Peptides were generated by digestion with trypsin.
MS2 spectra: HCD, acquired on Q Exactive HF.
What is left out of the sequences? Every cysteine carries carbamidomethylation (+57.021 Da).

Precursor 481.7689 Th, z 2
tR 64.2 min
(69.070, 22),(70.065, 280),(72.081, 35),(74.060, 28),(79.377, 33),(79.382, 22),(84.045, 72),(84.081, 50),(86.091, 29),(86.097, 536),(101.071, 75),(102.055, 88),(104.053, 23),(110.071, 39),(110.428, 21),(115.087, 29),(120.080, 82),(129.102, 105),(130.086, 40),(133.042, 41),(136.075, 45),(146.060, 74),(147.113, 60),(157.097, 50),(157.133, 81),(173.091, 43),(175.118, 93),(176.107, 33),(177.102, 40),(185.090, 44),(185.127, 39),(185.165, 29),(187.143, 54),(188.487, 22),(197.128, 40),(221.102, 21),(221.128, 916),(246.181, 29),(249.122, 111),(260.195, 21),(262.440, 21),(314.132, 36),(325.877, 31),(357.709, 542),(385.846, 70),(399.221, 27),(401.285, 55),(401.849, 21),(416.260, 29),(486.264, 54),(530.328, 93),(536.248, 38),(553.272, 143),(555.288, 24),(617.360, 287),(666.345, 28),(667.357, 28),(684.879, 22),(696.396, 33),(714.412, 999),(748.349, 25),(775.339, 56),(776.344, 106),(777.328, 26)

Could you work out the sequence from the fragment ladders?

Taking the precursor at m/z 481.7689 with its charge of 2+, we get a neutral mass of 961.523 Da.

From a start of water plus a proton (19.018), the y ions read from the C-terminal end:
y1 175.118: +156.100 = R
y3 401.285: +226.167 = a mass that would fit L/I + L/I
y4 530.328: +129.043 = E
y5 617.360: +87.032 = S
y6 714.412: +97.052 = P
From the end of the y ladder to the whole peptide (MH+): 248.12 = a gap that may be F + T (this step gives no order)

Result: <248.12>PSE<226.167>R, incomplete where a mass is shown.

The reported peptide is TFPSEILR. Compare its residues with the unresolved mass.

- TF: calculated 248.116, observed 248.12
- IL: calculated 226.168, observed 226.167
The peptide's calculated mass is 961.523 Da.

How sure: good, 95%
Annotation: 175.118 is y1; 401.285 is y3; 530.328 is y4; 617.360 is y5; 714.412 is y6; 357.709 is y6^2; 249.122 is b2; 696.396 is y6-H2O; 74.060 is a1; 221.128 is a2; 157.097 is internal PS-CO; 185.090 is internal PS; 314.132 is internal PSE; 70.065 is P immonium; 84.045 is E-H2O immonium; 86.097 is L/I immonium; 102.055 is E immonium; 120.080 is F immonium